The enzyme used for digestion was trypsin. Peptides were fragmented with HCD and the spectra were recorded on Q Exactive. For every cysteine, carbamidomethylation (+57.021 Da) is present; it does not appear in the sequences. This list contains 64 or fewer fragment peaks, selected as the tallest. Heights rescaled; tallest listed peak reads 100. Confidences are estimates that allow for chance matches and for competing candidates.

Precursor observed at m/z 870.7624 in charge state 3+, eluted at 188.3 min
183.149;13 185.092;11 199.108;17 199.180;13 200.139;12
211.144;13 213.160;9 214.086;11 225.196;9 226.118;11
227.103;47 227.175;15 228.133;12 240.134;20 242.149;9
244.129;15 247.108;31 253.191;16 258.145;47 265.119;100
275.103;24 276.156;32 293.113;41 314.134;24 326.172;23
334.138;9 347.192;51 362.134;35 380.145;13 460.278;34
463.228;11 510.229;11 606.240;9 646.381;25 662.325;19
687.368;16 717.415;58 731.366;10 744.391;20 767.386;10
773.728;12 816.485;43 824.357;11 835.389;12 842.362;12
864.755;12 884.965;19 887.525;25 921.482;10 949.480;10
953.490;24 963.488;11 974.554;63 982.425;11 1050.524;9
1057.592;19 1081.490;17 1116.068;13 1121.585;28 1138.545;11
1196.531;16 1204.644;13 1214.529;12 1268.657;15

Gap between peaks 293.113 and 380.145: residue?
The step is 87.032; serine (S) has residue mass 87.032 and matches it.

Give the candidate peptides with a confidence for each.
1) EYSPEVHSAVDKFM(+15.99)SAVASVLAEK 99%

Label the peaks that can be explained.
mz,ion
185.092,SP internal
199.108,PE-CO internal
213.160,VL internal
227.103,PE internal
242.149,AVA internal
244.129,DK internal
258.145,y2-H2O
265.119,a2
275.103,b2-H2O
276.156,y2
293.113,b2
314.134,SPE internal
326.172,PEV internal
347.192,y3
362.134,b3-H2O
380.145,b3
460.278,y4
463.228,PEVH internal
606.240,b5
646.381,y6
717.415,y7
816.485,y8
824.357,b7-H2O
842.362,b7
864.755,precursor-H2O³⁺
884.965,y17²⁺
887.525,y9
953.490,y18²⁺
974.554,y10
982.425,b9-H2O
1057.592,y11-CH4SO
1081.490,b10-H2O
1116.068,y21²⁺
1121.585,y11
1196.531,b11-H2O
1214.529,b11
1268.657,y12